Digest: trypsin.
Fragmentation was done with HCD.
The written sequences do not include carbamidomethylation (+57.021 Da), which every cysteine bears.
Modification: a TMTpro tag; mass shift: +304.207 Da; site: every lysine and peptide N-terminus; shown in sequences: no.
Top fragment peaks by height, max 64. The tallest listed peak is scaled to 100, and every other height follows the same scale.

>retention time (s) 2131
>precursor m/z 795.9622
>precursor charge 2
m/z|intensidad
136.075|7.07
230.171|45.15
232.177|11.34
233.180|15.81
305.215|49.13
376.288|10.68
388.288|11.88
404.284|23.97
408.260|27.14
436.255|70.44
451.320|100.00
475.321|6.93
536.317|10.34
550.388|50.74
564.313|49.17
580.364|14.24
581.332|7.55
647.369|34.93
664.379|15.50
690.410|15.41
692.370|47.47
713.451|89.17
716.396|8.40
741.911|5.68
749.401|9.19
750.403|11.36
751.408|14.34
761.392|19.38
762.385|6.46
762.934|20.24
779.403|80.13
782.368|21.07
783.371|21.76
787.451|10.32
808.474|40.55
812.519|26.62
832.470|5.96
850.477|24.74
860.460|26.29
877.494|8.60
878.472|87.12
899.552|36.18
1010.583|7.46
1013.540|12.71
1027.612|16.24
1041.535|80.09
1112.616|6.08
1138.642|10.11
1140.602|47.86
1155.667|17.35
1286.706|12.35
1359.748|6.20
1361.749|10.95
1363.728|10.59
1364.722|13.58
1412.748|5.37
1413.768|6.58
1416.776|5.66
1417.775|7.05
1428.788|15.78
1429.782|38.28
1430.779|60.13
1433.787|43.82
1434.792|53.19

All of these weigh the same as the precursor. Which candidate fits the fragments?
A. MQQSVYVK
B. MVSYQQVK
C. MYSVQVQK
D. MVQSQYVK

Final answer: A, MQQSVYVK.

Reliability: almost certain
What each peak is:
* 136.08 = immonium Y
* 305.22 = tag ion
* 408.26 = a1
* 436.26 = b1
* 451.32 = y1
* 536.32 = a2
* 550.39 = y2
* 564.31 = b2
* 664.38 = a3
* 692.37 = b3
* 713.45 = y3
* 751.41 = a4
* 761.39 = b4-H2O
* 779.40 = b4
* 787.45 = precursor-NH3^2+
* 812.52 = y4
* 850.48 = a5
* 860.46 = b5-H2O
* 878.47 = b5
* 899.55 = y5
* 1010.58 = y6-NH3
* 1013.54 = a6
* 1027.61 = y6
* 1041.54 = b6
* 1112.62 = a7
* 1138.64 = y7-NH3
* 1140.60 = b7
* 1155.67 = y7